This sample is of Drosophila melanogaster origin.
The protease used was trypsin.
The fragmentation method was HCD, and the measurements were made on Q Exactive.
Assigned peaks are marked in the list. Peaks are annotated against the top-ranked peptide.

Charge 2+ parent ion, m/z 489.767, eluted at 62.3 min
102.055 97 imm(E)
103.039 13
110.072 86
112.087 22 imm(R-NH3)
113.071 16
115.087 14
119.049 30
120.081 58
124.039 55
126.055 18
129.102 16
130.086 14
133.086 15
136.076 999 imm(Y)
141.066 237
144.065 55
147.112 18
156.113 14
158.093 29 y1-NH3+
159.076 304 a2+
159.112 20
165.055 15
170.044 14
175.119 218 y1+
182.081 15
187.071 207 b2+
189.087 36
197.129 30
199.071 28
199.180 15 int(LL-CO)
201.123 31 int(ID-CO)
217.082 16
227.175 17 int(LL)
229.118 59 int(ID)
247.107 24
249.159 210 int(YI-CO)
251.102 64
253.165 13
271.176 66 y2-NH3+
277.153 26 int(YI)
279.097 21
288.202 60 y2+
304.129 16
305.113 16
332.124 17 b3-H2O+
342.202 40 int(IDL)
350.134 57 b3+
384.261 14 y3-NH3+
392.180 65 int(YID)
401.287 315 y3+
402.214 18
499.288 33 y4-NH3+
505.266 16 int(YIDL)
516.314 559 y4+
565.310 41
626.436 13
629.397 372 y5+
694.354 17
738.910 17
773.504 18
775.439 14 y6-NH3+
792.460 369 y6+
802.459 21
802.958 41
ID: GEYIDLLR 99%
Modifications: none
Molecular formula: C44H71N11O14
Theoretical neutral mass: 977.5182 Da
Explained intensity: 78%
Bonds covered: 6 of 7
Species: Drosophila melanogaster
Observed mass: 977.519 Da
Order taken from the database: G1-E2